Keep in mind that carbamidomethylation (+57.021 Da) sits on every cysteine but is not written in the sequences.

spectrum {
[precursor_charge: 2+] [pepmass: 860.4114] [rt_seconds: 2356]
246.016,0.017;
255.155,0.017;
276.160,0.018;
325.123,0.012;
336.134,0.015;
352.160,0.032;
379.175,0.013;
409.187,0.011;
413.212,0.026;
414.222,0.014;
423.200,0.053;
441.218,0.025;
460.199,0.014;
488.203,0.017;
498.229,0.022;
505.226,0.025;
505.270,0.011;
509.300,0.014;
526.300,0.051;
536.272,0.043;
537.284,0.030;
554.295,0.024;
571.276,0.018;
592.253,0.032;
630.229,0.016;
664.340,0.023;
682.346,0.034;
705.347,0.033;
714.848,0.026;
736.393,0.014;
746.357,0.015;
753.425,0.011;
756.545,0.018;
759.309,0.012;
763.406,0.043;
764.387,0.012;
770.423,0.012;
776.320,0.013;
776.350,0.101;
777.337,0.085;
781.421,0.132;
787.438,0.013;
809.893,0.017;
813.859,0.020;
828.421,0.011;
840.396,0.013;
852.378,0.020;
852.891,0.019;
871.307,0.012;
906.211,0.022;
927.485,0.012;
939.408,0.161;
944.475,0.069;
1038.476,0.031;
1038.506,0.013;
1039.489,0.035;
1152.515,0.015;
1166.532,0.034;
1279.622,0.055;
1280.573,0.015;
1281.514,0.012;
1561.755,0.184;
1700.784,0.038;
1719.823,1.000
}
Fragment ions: prec = 1719.823 | y15 = 1561.755 | y8 = 939.408 | b9 = 781.421 | y7 = 776.350 | b10 = 944.475 | y11 = 1279.622 | b6-H2O = 423.200 | a7 = 526.300 | b9-H2O = 763.406 | b8 = 682.346 | y10 = 1166.532 | y5 = 592.253 | b5-H2O = 352.160 | y9 = 1038.476 | y4 = 505.226 | b7 = 554.295 | b8-H2O = 664.340 | y2 = 276.160 | y4-NH3 = 488.203 | y16^2+ = 809.893 | y7-NH3 = 759.309 | b9-NH3 = 764.387 | a9 = 753.425
Putative peptide: TGPGGALQVYPSSDNEK
Assignment confidence: almost certain, 99%
Modified residues: none; Mass error: -1.7 ppm; Cleavages seen: 10 of 16; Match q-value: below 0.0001; Precursor neutral mass: 1718.808 Da; Order taken from the database: P3-A6, P11-S12, D14-N15, E16-K17

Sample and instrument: The analysed material came from Flavobacterium johnsoniae. Conditions of this sample: medium: CYE medium. The protein sample was treated with trypsin for digestion. Measurements were performed with timsTOF Pro as the instrument.